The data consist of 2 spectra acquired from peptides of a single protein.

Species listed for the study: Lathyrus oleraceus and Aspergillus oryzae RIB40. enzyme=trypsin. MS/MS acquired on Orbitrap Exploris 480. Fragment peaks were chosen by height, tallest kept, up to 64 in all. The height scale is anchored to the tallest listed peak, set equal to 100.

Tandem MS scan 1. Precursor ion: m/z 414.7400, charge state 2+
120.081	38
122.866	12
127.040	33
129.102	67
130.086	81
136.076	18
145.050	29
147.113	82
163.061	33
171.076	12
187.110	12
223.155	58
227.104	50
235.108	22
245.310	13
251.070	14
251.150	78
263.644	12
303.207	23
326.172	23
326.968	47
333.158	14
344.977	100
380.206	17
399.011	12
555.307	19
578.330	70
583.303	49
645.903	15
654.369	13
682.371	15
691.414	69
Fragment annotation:
mz,ion
147.113,y1
303.207,y3
578.330,y5
691.414,y6
251.150,b2
263.644,b4^2
583.303,b5
682.371,b6
129.102,y1-18
130.086,y1-17
380.206,b3-18
223.155,a2
555.307,a5
333.158,int(FQG)
120.081,F immonium
Best hit: HLFQGVK, probability 0.98

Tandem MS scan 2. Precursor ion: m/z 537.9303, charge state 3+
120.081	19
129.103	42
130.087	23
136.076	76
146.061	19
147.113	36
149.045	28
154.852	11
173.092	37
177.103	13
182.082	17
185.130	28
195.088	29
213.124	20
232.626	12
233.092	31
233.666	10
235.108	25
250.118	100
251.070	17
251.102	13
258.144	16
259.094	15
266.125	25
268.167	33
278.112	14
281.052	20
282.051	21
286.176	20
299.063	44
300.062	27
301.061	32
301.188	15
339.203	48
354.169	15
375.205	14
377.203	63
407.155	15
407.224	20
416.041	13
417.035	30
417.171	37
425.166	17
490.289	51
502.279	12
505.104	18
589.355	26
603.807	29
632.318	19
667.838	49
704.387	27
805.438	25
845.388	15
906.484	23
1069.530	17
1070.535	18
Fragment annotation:
mz,ion
147.113,y1
377.203,y3
490.289,y4
589.355,y5
704.387,y6
805.438,y7
906.484,y8
1069.530,y9
603.807,y10^2
632.318,y11^2
667.838,y12^2
278.112,b2
129.103,y1-18
130.087,y1-17
258.144,y2-18
286.176,y5-18^2
250.118,a2
195.088,int(GH)
235.108,int(YA)
266.125,int(AGH)
136.076,Y immonium
1070.535,y9 13C
Best hit: NYAGHYTTDVITEK, probability 0.90

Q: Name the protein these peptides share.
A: Arylsulfatase (AO090010000744, Q2TW12, Aspergillus oryzae).

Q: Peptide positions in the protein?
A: NYAGHYTTDVITEK (180-193), HLFQGVK (244-250).

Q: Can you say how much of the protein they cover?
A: 21 out of 576 residues (4%).